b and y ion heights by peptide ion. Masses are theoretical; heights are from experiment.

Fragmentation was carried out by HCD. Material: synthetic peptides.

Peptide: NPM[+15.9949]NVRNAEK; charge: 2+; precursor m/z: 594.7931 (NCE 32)
147.113 559 y1
212.103 50 b2
276.155 80 y2
359.138 50 b3
421.701 40 b7++
489.245 120 y8++
521.740 60 b9++
537.772 999 y9++
617.337 120 y5
728.351 40 b6
830.448 200 y7
842.394 30 b7
977.483 110 y8
1042.474 140 b9
1074.536 60 y9

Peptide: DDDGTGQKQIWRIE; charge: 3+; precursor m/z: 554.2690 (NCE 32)
231.061 519 b2
346.088 110 b3
417.246 180 y3
486.785 80 y7++
579.325 270 y9++
603.325 669 y4
629.849 190 y10++
658.359 699 y11++
715.873 999 y12++
773.386 70 y13++
844.468 270 y6
945.391 80 b9
972.562 80 y7

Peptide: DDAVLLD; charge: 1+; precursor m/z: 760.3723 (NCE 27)
231.061 20 b2
247.129 60 y2
302.098 360 b3
360.213 200 y3
401.167 879 b4
459.281 40 y4
514.251 999 b5
530.318 10 y5
627.335 519 b6

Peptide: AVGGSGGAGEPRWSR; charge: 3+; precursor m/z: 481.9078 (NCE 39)
171.113 180 b2
175.119 190 y1
228.134 20 b3
262.151 50 y2
351.196 579 y5++
444.228 40 y7++
448.230 100 y3
479.746 50 y8++
508.257 80 y9++
536.768 170 y10++
580.284 110 y11++
608.794 140 y12++
637.305 999 y13++
686.839 10 y14++
701.384 80 y5

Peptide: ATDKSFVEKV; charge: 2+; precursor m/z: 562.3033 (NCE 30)
118.086 154 y1
173.092 154 b2
246.181 461 y2
375.224 230 y3
416.214 230 b4
476.261 154 y8++
503.764 307 b9++
526.785 999 y9++
650.314 154 b6
708.393 615 y6
749.383 384 b7
878.425 615 b8
951.515 154 y8

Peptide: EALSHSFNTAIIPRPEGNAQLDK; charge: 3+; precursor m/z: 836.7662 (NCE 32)
147.113 428 y1
201.087 357 b2
262.140 535 y2
314.171 107 b3
375.224 321 y3
401.203 36 b4
494.230 71 b9++
503.282 71 y4
529.749 71 b10++
538.262 143 b5
574.320 36 y5
612.820 214 y11++
625.294 178 b6
669.362 178 y12++
725.904 107 y13++
745.384 71 y7
761.423 143 y14++
772.362 71 b7
811.947 143 y15++
868.968 285 y16++
942.502 428 y17++
967.990 107 b18++
971.479 143 y9
986.018 999 y18++
1003.508 178 b19++
1054.548 321 y19++
1058.490 250 b10
1067.537 178 b20++
1098.064 250 y20++
1171.574 178 b11
1181.593 71 b22++
1224.633 357 y11
1284.658 107 b12
1337.717 107 y12
1450.801 71 y13

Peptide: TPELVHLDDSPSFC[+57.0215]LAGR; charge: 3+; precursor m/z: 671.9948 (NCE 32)
175.119 100 y1
199.108 220 b2
232.140 150 y2
288.650 90 y5++
303.178 320 y3
328.150 110 b3
339.184 100 b6++
362.184 90 y6++
395.727 20 b7++
416.262 480 y4
441.234 100 b4
453.240 60 b8++
454.226 639 y8++
497.742 50 y9++
510.753 180 b9++
540.303 140 b5
554.269 200 b10++
576.292 999 y5
602.796 70 b11++
646.312 70 b12++
677.362 120 b6
719.846 20 b13++
723.361 749 y6
737.841 350 y13++
787.375 50 y14++
790.446 110 b7
810.393 939 y7
843.917 80 y15++
905.473 60 b8
907.445 829 y8
908.438 320 y16++
956.965 160 y17++
994.477 290 y9
1020.500 130 b9
1107.532 280 b10
1109.504 170 y10
1224.531 300 y11
1291.616 60 b12
1337.615 180 y12
1474.674 50 y13